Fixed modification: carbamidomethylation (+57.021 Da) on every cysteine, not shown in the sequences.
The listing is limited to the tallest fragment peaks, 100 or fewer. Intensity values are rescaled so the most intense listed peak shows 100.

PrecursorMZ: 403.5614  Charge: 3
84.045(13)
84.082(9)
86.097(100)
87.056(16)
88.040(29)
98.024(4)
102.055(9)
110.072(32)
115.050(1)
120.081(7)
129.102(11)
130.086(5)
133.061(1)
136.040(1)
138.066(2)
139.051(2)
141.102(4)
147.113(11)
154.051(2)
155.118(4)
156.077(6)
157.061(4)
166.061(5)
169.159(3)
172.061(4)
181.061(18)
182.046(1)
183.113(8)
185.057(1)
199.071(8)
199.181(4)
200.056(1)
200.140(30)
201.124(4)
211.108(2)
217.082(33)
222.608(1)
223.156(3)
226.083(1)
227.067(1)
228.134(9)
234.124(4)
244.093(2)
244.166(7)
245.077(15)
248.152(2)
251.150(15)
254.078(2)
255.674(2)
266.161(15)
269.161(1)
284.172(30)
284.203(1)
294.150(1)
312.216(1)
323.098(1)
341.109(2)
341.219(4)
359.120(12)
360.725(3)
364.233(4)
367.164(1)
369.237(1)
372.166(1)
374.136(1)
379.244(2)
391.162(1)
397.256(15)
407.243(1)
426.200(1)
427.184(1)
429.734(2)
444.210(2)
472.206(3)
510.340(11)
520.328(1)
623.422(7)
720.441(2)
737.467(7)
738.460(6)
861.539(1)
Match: DENINLLIHK
Estimated confidence: 99%
Formula: C53H89N15O17
Calculated mass: 1207.6561 Da
Precursor mass error: +5.2 ppm
Explained intensity: 77%
Cleavages seen: 8 of 9
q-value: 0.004
Neutral mass: 1207.662 Da
Order taken from the database: D1-E2
Explained peaks: 84.045 (E-H2O immonium) | 84.082 (K-NH3 immonium) | 86.097 (L/I immonium) | 87.056 (N immonium) | 88.040 (a1) | 102.055 (E immonium) | 110.072 (H immonium) | 129.102 (y1-H2O) | 130.086 (y1-NH3) | 147.113 (y1) | 200.140 (internal NI-CO) | 217.082 (a2) | 223.156 (internal IH-CO) | 226.083 (internal EN-H2O) | 227.067 (b2-H2O) | 228.134 (internal NI) | 244.093 (internal EN) | 245.077 (b2) | 251.150 (internal IH) | 255.674 (y4^2) | 266.161 (y2-H2O) | 284.172 (y2) | 312.216 (y5^2) | 341.109 (b3-H2O) | 341.219 (internal INL) | 359.120 (b3) | 360.725 (y6-NH3^2) | 364.233 (internal LIH) | 369.237 (y6^2) | 379.244 (y3-H2O) | 397.256 (y3) | 444.210 (a4) | 472.206 (b4) | 510.340 (y4) | 623.422 (y5) | 720.441 (y6-NH3) | 737.467 (y6)

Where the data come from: Digestion was done with trypsin. Measured on Q Exactive.